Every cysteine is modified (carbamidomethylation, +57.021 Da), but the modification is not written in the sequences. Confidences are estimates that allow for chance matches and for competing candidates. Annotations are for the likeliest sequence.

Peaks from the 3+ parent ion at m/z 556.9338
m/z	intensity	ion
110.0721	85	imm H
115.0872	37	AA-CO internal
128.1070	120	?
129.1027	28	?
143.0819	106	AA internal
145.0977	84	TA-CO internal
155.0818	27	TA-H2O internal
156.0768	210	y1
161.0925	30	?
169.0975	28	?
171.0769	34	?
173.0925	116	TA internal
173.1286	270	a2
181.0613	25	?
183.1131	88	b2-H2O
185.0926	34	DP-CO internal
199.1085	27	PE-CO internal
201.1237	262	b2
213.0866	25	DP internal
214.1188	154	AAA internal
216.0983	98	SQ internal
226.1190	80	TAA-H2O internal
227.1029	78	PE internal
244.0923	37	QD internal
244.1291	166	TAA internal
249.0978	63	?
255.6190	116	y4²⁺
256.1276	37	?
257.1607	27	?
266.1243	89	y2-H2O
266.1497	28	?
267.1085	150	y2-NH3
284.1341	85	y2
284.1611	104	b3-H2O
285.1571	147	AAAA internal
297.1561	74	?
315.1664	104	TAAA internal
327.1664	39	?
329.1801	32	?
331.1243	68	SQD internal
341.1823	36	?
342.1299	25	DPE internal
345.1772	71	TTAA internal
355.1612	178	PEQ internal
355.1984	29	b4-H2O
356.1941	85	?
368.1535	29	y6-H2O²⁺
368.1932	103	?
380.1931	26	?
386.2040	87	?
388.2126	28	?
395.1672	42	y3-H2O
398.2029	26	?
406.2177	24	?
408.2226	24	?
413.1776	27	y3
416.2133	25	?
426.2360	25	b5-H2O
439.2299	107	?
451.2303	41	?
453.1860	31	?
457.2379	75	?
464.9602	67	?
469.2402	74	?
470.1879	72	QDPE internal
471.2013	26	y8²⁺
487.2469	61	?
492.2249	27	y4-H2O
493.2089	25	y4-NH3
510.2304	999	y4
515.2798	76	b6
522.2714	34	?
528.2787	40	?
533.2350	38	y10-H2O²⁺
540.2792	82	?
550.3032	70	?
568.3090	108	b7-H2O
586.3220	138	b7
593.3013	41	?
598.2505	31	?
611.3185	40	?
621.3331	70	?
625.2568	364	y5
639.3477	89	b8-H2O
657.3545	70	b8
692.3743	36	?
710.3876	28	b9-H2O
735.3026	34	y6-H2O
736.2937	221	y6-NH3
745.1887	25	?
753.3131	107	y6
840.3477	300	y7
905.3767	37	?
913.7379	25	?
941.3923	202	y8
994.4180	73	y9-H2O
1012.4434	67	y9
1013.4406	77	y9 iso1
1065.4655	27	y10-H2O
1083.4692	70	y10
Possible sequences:
- VTTAAAAAATSQDPEQH (very high, 99%)
Mods: none | Elemental formula: C68H109N21O28 | Calculated monoisotopic mass: 1667.7751 Da | Precursor mass error: +2.7 ppm | Protein's organism: Homo sapiens | Neutral mass: 1667.780 Da | Order not fixed by the main ion series: V1-T2, T3-A6

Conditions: Taxonomy: Homo sapiens. The peptide ions were fragmented by HCD.